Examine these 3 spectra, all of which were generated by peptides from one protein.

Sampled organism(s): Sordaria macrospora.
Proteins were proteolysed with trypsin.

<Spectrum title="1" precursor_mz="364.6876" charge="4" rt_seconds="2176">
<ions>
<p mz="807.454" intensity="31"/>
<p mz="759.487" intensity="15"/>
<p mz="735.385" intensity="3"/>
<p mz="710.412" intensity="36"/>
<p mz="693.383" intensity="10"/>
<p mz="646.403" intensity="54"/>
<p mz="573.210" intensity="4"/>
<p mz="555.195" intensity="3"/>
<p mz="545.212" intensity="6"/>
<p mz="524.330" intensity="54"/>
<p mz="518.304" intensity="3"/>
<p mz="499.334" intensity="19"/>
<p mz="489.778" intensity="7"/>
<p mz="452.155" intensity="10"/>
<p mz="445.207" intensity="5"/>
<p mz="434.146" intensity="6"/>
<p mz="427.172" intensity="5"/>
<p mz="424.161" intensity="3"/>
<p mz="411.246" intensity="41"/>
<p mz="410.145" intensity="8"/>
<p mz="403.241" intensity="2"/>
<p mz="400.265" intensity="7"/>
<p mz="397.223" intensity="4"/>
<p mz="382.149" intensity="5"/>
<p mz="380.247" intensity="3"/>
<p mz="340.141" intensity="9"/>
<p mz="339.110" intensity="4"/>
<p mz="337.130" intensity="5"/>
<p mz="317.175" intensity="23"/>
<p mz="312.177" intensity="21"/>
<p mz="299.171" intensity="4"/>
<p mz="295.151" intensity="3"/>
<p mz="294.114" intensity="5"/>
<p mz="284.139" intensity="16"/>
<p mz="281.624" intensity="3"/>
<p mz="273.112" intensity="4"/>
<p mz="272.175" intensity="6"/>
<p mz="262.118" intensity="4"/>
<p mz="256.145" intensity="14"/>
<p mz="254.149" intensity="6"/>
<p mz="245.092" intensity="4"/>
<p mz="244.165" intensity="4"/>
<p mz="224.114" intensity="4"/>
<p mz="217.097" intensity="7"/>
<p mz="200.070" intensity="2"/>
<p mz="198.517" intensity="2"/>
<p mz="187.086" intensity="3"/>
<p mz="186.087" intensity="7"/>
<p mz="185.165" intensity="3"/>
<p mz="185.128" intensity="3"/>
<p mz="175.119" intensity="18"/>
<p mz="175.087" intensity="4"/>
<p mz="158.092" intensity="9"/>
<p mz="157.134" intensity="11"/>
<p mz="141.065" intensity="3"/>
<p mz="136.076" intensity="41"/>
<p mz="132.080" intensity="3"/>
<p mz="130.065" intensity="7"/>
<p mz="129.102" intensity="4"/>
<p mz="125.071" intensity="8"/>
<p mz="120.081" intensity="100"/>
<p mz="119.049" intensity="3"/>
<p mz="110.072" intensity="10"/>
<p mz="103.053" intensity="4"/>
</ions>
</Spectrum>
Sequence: NFHSYPWLVHR - 99%
Annotation: imm. H (110.072) | imm. F (120.081) | imm. Y (136.076) | y1-17 (158.092) | y1 (175.119) | b2-17 (245.092) | internal-PW-28 (256.145) | b2 (262.118) | internal-PW (284.139) | y2-17 (295.151) | y2 (312.177) | b3-17 (382.149) | internal-PWL (397.223) | y3 (411.246) | y4 (524.330) | y5-17 (693.383) | y5 (710.412) | y6 (807.454)

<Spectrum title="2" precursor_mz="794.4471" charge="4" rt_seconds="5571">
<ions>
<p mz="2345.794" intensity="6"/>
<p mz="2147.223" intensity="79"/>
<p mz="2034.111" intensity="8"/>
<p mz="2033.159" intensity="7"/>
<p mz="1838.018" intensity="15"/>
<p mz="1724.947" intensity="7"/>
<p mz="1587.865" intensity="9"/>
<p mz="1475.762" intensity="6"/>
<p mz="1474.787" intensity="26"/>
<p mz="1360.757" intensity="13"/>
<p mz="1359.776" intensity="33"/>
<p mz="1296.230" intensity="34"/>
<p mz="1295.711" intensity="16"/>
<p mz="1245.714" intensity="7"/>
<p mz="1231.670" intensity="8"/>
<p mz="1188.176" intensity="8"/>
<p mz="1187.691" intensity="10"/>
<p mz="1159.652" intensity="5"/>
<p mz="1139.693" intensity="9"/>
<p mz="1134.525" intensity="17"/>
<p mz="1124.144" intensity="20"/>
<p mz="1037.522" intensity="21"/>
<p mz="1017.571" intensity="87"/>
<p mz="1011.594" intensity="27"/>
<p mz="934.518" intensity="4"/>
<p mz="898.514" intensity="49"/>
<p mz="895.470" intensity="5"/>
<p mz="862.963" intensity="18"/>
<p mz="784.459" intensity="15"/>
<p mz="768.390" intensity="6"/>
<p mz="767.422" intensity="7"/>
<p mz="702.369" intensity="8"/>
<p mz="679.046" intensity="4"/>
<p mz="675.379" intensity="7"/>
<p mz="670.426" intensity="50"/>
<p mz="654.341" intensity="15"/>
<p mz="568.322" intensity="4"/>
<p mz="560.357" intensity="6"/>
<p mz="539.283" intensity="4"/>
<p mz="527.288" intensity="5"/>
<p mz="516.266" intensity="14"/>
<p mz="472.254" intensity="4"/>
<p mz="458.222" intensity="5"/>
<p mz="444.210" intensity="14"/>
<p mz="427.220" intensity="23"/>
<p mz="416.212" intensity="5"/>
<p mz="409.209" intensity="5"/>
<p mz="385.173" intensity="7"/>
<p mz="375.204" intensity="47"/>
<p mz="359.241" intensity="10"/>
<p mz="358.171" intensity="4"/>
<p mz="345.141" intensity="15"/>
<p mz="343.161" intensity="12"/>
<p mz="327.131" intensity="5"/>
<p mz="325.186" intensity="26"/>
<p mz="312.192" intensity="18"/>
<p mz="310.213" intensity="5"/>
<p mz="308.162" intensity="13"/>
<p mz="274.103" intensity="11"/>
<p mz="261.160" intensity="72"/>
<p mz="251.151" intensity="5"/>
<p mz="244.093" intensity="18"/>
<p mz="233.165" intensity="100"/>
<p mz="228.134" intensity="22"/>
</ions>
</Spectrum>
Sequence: FLNPITDGAVLPVLHLN(+0.98)GYKINNPTILAR - 95%
Annotation: internal-LN (228.134) | a2 (233.165) | internal-DGA (244.093) | internal-LH (251.151) | b2 (261.160) | internal-TDG (274.103) | internal-VLP (310.213) | internal-PIT (312.192) | internal-LNP (325.186) | internal-DGAV (343.161) | internal-TDGA (345.141) | b3-17 (358.171) | y3 (359.241) | b3 (375.204) | internal-PITD (427.220) | b4 (472.254) | internal-PVLHL (560.357) | b5-17 (568.322) | y6 (670.426) | internal-PVLHLN(+0.98) (675.379) | y7 (784.459) | y15^2+ (862.963) | y8 (898.514) | y9 (1011.594) | y18^2+ (1017.571) | y10 (1139.693) | y22^2+ (1187.691) | y24^2+ (1295.711) | y12 (1359.776) | y13 (1474.787) | b15 (1587.865) | y15 (1724.947) | y16 (1838.018) | y18 (2034.111) | y19 (2147.223)

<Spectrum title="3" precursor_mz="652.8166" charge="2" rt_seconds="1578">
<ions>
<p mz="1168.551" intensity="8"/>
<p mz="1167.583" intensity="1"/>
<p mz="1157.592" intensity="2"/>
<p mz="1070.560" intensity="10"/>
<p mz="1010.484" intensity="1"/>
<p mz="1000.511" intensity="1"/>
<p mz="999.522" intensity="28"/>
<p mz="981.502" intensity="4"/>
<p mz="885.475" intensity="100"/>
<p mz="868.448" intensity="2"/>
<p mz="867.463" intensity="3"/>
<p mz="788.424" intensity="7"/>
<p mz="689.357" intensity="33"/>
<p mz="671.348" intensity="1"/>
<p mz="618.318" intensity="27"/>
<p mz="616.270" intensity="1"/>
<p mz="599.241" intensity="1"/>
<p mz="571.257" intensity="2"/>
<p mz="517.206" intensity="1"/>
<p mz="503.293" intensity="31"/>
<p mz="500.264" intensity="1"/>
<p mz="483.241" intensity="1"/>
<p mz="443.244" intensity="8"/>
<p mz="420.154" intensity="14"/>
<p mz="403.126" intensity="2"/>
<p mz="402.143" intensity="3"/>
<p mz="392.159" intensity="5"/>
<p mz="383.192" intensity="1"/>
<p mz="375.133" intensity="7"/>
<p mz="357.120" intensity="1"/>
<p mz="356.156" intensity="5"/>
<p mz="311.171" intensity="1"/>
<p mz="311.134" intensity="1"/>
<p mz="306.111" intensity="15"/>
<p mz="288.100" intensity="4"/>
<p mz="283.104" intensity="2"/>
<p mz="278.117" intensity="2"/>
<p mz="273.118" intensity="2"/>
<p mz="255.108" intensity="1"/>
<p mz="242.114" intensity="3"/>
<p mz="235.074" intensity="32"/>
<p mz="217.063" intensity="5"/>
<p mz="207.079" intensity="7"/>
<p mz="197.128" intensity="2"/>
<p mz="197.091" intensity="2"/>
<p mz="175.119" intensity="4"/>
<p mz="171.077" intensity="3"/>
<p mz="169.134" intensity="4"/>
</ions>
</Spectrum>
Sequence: M(+15.99)SANPVAN(+0.98)GGTIR - 99%
Annotation: internal-PV-28 (169.134) | b2-64 (171.077) | y1 (175.119) | internal-PV (197.128) | a2 (207.079) | b2-18 (217.063) | b2 (235.074) | b3-64 (242.114) | internal-SAN-18 (255.108) | internal-SAN (273.118) | a3 (278.117) | b3-18 (288.100) | b3 (306.111) | internal-NPV (311.171) | b4-64 (356.156) | internal-PVAN(+0.98) (383.192) | a4 (392.159) | b4-18 (402.143) | b4-17 (403.126) | b4 (420.154) | y9^2+ (443.244) | y10^2+ (500.264) | y5 (503.293) | b5 (517.206) | b6-17 (599.241) | b6 (616.270) | y6 (618.318) | y7-18 (671.348) | y7 (689.357) | y8 (788.424) | y9-18 (867.463) | y9-17 (868.448) | y9 (885.475) | y10-18 (981.502) | y10 (999.522) | y11 (1070.560) | y12 (1157.592)

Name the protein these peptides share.
Phosphoketolase (SMACR_06396, A0A8S8ZI62).

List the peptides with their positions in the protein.
FLNPITDGAVLPVLHLNGYKINNPTILAR (209-237), MSANPVANGGTIR (377-389), NFHSYPWLVHR (709-719).

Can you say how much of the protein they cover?
Out of 827 residues, 53; that is 6%.